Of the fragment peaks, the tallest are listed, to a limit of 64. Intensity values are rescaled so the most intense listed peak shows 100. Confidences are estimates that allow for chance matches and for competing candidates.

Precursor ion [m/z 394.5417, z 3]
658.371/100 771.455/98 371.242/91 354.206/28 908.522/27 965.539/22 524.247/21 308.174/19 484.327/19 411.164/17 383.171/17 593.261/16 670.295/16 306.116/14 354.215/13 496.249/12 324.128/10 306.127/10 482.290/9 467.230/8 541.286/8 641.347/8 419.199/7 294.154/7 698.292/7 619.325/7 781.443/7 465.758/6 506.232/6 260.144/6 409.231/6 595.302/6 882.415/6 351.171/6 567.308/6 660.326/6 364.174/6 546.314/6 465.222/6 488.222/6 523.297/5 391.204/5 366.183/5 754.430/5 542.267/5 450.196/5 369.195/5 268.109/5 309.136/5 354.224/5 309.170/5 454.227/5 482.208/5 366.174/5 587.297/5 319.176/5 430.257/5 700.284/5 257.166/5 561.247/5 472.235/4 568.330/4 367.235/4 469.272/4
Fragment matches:
- 658.371: y5
- 771.455: y6
- 371.242: y3
- 908.522: y7
- 965.539: y8
- 524.247: b5
- 308.174: internal-GHL
- 484.327: y4
- 411.164: b4
- 383.171: a4
- 354.215: y3-NH3
- 641.347: y5-NH3
- 698.292: b6
- 506.232: b5-H2O
- 754.430: y6-NH3
- 257.166: y2-NH3
Assignment: SEGHLC(+71.04)LPVR [very high]
Molecular formula: C50H84N16O15S
Monoisotopic mass: 1180.6023 Da
Backbone bonds with an ion: 6 of 9
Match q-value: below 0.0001
From protein: NAD kinase 2, mitochondrial (NADK2, Q4G0N4)
Residues: 188-197
Protein's organism: Homo sapiens

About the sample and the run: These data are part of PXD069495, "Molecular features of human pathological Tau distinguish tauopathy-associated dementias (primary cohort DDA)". Sample origin: Homo sapiens. Sample conditions: material: cerebral cortex; clinical group: chronic traumatic encephalopathy; extract: sarkosyl-insoluble fraction. Peptides were produced with trypsin as the protease. Mass spectrometer used: timsTOF Pro.